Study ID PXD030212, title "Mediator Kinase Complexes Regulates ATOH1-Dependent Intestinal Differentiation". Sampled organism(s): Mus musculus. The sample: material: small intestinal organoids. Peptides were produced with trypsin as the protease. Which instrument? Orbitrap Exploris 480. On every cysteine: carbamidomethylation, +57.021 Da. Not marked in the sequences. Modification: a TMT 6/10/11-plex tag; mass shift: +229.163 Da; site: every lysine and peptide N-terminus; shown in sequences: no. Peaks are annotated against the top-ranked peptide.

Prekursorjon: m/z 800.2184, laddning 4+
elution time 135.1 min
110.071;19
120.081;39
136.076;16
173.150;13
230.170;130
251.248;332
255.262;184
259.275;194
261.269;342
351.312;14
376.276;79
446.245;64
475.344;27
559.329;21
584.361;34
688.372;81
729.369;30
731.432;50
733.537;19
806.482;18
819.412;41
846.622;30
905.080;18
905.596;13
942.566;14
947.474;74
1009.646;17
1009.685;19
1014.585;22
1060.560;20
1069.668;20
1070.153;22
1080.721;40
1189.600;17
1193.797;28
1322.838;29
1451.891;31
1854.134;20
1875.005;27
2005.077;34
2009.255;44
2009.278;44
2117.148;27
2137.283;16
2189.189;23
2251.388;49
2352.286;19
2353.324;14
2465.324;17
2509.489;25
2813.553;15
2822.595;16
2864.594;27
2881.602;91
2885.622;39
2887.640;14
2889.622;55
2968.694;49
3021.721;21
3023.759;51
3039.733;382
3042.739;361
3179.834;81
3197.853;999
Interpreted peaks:
- 136.076: immonium Y
- 230.170: tag ion
- 376.276: y1
- 446.245: b2
- 559.329: b3
- 688.372: b4
- 733.537: y2
- 819.412: b5
- 846.622: y3
- 905.080: y9^2+
- 947.474: b6
- 1009.685: y4
- 1060.560: b7
- 1069.668: y12^2+
- 1080.721: y5
- 1189.600: b8
- 1193.797: y6
- 1322.838: y7
- 1451.891: y8
- 2005.077: b13
- 2009.255: y11
- 2189.189: b15
- 2251.388: y13
- 2465.324: b17
- 2822.595: b18
- 3197.853: p
Rank 1: TDLEMQIESLKEELAYLKK
Reliability: 0.99
Modifications: only the fixed ones
Calculated monoisotopic mass: 3196.8440 Da
Matched intensity: 42%
Bond coverage: 16 of 18
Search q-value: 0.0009
Precursor neutral mass: 3196.844 Da